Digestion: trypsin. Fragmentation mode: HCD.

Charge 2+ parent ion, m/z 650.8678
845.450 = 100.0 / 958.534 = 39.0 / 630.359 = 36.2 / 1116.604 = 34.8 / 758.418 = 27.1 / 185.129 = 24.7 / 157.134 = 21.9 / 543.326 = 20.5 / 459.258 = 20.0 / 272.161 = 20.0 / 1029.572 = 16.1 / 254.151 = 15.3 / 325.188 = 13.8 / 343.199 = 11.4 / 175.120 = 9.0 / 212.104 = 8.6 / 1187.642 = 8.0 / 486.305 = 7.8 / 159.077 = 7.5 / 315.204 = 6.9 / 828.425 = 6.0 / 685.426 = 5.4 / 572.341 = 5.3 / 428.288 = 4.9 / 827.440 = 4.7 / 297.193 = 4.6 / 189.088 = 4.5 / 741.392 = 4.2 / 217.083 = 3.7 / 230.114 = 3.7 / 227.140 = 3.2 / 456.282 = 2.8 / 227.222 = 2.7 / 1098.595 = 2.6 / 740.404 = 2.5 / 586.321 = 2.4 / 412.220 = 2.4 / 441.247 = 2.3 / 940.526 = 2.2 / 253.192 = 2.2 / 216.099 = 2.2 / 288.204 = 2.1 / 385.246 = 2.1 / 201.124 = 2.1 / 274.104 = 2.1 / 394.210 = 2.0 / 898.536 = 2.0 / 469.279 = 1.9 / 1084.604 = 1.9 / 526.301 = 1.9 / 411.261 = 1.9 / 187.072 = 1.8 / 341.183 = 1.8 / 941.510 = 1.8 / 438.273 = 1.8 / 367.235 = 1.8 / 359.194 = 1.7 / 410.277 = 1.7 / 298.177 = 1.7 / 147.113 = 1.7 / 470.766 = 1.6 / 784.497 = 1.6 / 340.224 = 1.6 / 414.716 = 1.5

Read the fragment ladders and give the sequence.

Since the precursor at m/z 650.8678 has charge 2+, its neutral mass is 1299.721 Da.

Here is the y series, read from the C-terminus and starting from water plus a proton (19.018):
y1 175.120: +156.102 = R
y2 288.204: +113.084 = L/I
y4 486.305: +198.101 = a gap that fits P + T (order open)
y5 543.326: +57.021 = G
y6 630.359: +87.033 = S
y8 845.450: +215.091 = a gap that fits N + T, or Q + S (order open)
y9 958.534: +113.084 = L/I
y10 1029.572: +71.038 = A
y11 1116.604: +87.032 = S
y12 1187.642: +71.038 = A
Step from the final y ion to the whole peptide (MH+): 113.09 = L/I

From the N-terminus, the b series, with one proton (1.007) as its origin:
b2 185.129: +184.122 = a gap that fits A + L/I (order open)
b3 272.161: +87.032 = S
b4 343.199: +71.038 = A
b5 456.282: +113.083 = L/I

What the steps support is LASAL[215.091]SG[198.101]LR; they leave the rest open. L = Leu or Ile.

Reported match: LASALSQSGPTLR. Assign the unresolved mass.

SQ weighs 215.091, for the gap of 215.091.
PT weighs 198.100, for the gap of 198.101.
Total: 1299.715 Da calculated, 1299.721 Da from the precursor.

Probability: 99%
Assigned peaks: 157.134 a2 | 159.077 int. AS | 175.120 y1 | 185.129 b2 | 201.124 int. LS | 212.104 int. ASA-H2O | 216.099 int. SQ | 230.114 int. ASA | 254.151 b3-H2O | 272.161 b3 | 288.204 y2 | 315.204 a4 | 325.188 b4-H2O | 343.199 b4 | 359.194 int. SALS | 414.716 y8-NH3^2 | 428.288 a5 | 438.273 b5-H2O | 456.282 b5 | 469.279 y4-NH3 | 470.766 y9-H2O^2 | 486.305 y4 | 526.301 y5-NH3 | 543.326 y5 | 630.359 y6 | 827.440 y8-H2O | 828.425 y8-NH3 | 845.450 y8 | 940.526 y9-H2O | 941.510 y9-NH3 | 958.534 y9 | 1029.572 y10 | 1098.595 y11-H2O | 1116.604 y11 | 1187.642 y12